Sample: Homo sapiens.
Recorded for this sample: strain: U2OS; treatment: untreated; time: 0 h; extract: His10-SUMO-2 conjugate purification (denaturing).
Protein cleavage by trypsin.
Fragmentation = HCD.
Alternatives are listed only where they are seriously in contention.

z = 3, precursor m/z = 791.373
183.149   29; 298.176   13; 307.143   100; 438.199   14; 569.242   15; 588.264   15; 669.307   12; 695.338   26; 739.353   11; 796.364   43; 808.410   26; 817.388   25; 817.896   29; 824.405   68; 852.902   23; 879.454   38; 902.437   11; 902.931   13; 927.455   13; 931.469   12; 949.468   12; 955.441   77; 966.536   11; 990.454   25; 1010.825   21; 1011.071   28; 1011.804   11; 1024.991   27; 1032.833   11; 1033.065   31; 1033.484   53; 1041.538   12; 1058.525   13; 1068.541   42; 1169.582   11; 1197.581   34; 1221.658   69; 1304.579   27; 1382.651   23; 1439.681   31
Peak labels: y(2) +C[Carbamidomethyl]K at 307.143, y(4) +FD at 569.242, y(6) +AV at 739.353, y(7) +G at 796.364, y(9) +GH at 990.454, y(11)^2 +GQ at 588.264, y(12) +E at 1304.579, b(6) at 824.405, b(7) +M at 955.441, b(8) +I at 1068.541, b(9) +E at 1197.581, b(11) +GQ at 1382.651, b(12) +G at 1439.681, b(14)^2 +HG at 817.388, b(15)^2 +A at 852.902, b(16)^2 +V at 902.437, b(18)^2 +FD at 1033.484, a(7) at 927.455, a(9) at 1169.582, b(14)^2 13C at 817.896, b(16)^2 13C at 902.931
Assignment: [Carbamyl]-IRSYFNMIEGQGHGAVFDC[Carbamidomethyl]K
Certainty: highly likely, 95%
Next best: none found
Molecular formula: C103H154N30O31S2
Intensity explained: 62%
Bonds covered: 11 of 19
Organism: Homo sapiens
Observed mass: 2371.097 Da